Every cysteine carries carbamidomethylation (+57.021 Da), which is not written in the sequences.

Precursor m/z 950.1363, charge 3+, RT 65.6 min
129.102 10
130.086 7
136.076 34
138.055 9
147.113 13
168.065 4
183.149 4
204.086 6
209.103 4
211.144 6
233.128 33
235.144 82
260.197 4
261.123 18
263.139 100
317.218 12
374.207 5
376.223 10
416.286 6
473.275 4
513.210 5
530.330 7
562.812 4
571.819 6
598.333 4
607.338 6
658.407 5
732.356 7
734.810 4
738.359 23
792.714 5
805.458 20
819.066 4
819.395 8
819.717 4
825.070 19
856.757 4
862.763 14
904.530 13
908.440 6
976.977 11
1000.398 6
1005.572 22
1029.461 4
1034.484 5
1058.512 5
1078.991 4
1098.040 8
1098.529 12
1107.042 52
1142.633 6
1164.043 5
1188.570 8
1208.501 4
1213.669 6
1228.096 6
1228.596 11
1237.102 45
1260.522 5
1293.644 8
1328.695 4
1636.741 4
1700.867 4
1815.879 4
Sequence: YVLPYPYHDEKDDAHTVFQNVGLK, probability 99%
Formula: C132H190N32O39
Calculated mass: 2847.3868 Da
Error: +0.1 ppm
Bond coverage: 19 of 23
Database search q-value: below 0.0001
Residues the ladder does not order: Y1-V2, E10-D12, F18-Q19
Labelled peaks:
m/z 263.14: b2
m/z 235.14: a2
m/z 1107.04: y19(2+)
m/z 1237.10: y21(2+)
m/z 136.08: immonium Y
m/z 233.13: internal PY-CO
m/z 1005.57: y9
m/z 805.46: y7
m/z 825.07: y21(3+)
m/z 261.12: internal PY
m/z 862.76: y22(3+)
m/z 904.53: y8
m/z 147.11: y1
m/z 1098.53: y19-NH3(2+)
m/z 317.22: y3
m/z 1228.60: y21-H2O(2+) isotope
m/z 976.98: y17(2+)
m/z 376.22: b3
m/z 129.10: y1-H2O
m/z 1188.57: y20(2+)
m/z 1293.64: y22(2+)
m/z 530.33: y5
m/z 130.09: y1-NH3
m/z 1213.67: y11
m/z 211.14: internal LP
m/z 607.34: y11(2+)
m/z 908.44: y16(2+)
m/z 1228.10: y21-H2O(2+)
m/z 1142.63: y10
m/z 571.82: y10(2+)
m/z 416.29: y4
m/z 374.21: internal LPY
m/z 513.21: internal PYHD
m/z 1058.51: y18(2+)
m/z 1328.70: y12
m/z 473.28: b4
m/z 209.10: internal AH
m/z 183.15: internal LP-CO
m/z 598.33: y11-H2O(2+)
m/z 562.81: y10-H2O(2+)
m/z 1700.87: y15
m/z 260.20: y2
m/z 1815.88: y16

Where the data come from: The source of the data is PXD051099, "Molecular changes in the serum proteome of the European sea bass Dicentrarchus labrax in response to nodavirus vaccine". In terms of species, the sample is from Dicentrarchus labrax. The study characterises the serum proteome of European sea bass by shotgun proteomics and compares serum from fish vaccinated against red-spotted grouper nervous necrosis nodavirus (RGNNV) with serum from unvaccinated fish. Sample conditions: material: blood serum. The digest was prepared with trypsin. The spectra were recorded on Orbitrap Exploris 480.